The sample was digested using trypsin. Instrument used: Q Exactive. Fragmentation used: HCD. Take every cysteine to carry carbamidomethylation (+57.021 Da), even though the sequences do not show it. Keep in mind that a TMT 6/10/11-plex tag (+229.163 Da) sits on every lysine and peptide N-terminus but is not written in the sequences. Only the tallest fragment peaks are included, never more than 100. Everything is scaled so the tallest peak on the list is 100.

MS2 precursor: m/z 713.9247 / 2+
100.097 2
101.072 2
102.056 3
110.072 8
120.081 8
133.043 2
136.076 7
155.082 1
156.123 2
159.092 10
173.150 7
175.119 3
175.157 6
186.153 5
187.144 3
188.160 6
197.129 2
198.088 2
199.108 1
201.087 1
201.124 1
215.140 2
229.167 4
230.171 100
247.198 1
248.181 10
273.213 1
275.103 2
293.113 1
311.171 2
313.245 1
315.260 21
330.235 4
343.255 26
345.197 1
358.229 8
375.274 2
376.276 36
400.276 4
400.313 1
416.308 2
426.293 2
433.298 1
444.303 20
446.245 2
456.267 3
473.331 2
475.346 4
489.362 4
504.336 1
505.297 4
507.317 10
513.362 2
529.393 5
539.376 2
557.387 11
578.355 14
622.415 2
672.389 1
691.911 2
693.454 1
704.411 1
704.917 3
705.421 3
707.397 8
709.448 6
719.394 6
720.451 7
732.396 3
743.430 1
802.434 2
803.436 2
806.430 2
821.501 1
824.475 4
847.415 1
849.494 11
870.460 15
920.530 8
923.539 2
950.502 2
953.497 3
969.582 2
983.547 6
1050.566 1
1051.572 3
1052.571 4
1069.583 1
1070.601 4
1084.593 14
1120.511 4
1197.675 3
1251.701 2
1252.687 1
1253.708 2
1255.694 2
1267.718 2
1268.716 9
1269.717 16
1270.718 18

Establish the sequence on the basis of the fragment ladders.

From precursor m/z 713.9247 and charge 2+, the neutral mass comes to 1425.835 Da.

Start at 19.018 (water plus a proton) and follow the y series from the C-terminus:
y1 376.276: +357.258 = K(+229.16)
y2 507.317: +131.041 = M
y3 578.355: +71.038 = A
y4 707.397: +129.042 = E
y5 870.460: +163.063 = Y
y6 983.547: +113.087 = L/I
y7 1084.593: +101.046 = T
From the last y ion up to MH+: 342.25 = L/I with the terminal +229.16

The b-ion series, read from the N-terminus, with a start of 1.007 (one proton):
b1 343.255: +342.248 = L/I with the terminal +229.16
b2 444.303: +101.048 = T
b3 557.387: +113.084 = L/I
b4 720.451: +163.064 = Y
b5 849.494: +129.043 = E
b6 920.530: +71.036 = A
b7 1051.572: +131.042 = M
How far from the last b ion to MH+ minus water? 357.26 = K(+229.16)

The matched peptide reads ITIYEAMK and has a calculated mass of 1425.831 Da. Note that the steps do not separate L from I.

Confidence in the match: 99%
Labelled peaks: 102.056 is imm(E); 136.076 is imm(Y); 230.171 is whole tag; 315.260 is a_1; 343.255 is b_1; 345.197 is y_4-H2O^2+; 376.276 is y_1; 416.308 is a_2; 426.293 is b_2-H2O; 444.303 is b_2; 507.317 is y_2; 529.393 is a_3; 539.376 is b_3-H2O; 557.387 is b_3; 578.355 is y_3; 704.917 is parent-H2O^2+; 705.421 is parent-H2O^2+ isotope; 707.397 is y_4; 720.451 is b_4; 821.501 is a_5; 849.494 is b_5; 870.460 is y_5; 920.530 is b_6; 983.547 is y_6; 1051.572 is b_7; 1052.571 is b_7 isotope; 1084.593 is y_7